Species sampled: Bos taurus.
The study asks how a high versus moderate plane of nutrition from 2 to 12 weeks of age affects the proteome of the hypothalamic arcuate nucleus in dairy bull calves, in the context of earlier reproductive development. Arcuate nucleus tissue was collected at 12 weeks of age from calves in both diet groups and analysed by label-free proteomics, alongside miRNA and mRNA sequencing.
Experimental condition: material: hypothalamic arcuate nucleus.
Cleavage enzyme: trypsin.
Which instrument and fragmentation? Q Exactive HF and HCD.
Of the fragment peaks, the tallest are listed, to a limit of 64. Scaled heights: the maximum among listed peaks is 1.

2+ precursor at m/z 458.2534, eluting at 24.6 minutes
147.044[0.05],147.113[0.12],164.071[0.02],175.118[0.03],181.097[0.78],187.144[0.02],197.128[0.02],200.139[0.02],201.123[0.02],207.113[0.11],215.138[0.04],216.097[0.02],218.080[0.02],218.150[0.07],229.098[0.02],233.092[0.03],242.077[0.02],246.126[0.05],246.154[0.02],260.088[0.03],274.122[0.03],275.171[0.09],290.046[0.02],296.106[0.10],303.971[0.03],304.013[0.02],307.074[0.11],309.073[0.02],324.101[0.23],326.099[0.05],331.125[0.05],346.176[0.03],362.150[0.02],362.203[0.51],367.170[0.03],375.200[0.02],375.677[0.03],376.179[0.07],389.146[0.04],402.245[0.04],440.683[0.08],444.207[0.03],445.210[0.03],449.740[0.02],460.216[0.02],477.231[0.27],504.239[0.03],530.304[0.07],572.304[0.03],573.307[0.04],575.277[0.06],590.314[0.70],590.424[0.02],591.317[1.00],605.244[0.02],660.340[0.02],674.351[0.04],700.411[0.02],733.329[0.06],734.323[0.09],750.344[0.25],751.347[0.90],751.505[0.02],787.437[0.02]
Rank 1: GASGIQGVAR (good)
Calculated mass: 914.4934 Da | Intensity explained: 3% | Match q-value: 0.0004 | Protein match: Calcyphosin (CAPS, Q0VCC0) | Protein's organism: Bos taurus | Measured neutral mass: 914.492 Da | Residues the ladder does not order: G1-A2, G4-I5, G7-V8
Ions assigned:
175.118,y(1)
246.154,y(2)
402.245,y(4)
530.304,y(5)
700.411,y(7)
787.437,y(8)
216.097,b(3)
449.740,precursor-17(2+)
Probable second peptide in the scan: YC[Carbamidomethyl]LDSGAK (2+, m/z 457.21): y(1) 147.113, y(2) 218.150, y(3) 275.171, b(2) 324.101, y(4) 362.203, y(5) 477.231, y(6) 590.314, y(7) 750.344